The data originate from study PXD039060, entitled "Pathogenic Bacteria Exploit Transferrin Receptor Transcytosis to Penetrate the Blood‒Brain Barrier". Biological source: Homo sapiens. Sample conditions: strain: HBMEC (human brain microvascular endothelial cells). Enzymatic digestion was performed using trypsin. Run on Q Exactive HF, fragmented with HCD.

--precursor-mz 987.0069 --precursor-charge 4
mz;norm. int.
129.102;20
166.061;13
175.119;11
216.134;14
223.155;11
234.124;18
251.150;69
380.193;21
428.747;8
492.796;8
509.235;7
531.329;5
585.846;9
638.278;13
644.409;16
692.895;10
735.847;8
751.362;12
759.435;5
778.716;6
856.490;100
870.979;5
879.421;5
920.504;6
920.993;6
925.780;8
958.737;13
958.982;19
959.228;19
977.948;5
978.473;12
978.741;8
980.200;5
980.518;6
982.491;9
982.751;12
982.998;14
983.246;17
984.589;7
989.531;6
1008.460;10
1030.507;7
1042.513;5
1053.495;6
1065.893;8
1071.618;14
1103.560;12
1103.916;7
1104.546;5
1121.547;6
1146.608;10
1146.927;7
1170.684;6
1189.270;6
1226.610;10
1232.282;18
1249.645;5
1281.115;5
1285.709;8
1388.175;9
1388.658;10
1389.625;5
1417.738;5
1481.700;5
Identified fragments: y1 = 175.119; y5 = 531.329; y6 = 644.409; y7 = 759.435; y8 = 856.490; y8++ = 428.747; y9 = 984.589; y9++ = 492.796; y10 = 1071.618; y11 = 1170.684; y11++ = 585.846; y12 = 1285.709; y13++ = 692.895; y16++ = 870.979; y17++ = 920.504; y31+++ = 1189.270; y32+++ = 1232.282; y33++++ = 958.737; b2 = 251.150; b3 = 380.193; b4 = 509.235; b5 = 638.278; b6 = 751.362; b7 = 879.421; b8 = 1008.460; b9 = 1121.547; b17++ = 1053.495; b21++ = 1281.115; b23++ = 1388.175; b23+++ = 925.780; b26+++ = 1030.507; a2 = 223.155; parent-NH3++++ = 982.751; internal SK = 216.134; y33++++ isotope = 958.982; y33++++ 2nd isotope = 959.228; parent-NH3++++ isotope = 982.998; parent-NH3++++ 2nd isotope = 983.246
Assignment: LHEEEIQELQAQIQEQHVQIDVDVSKPDLTAALR + a sodium ion in place of a proton (+21.982 Da) (site open)
Estimated probability: 0.90
Source protein: Vimentin (VIM, P08670); Residues: 237-270; Protein's organism: Homo sapiens; Observed mass: 3943.998 Da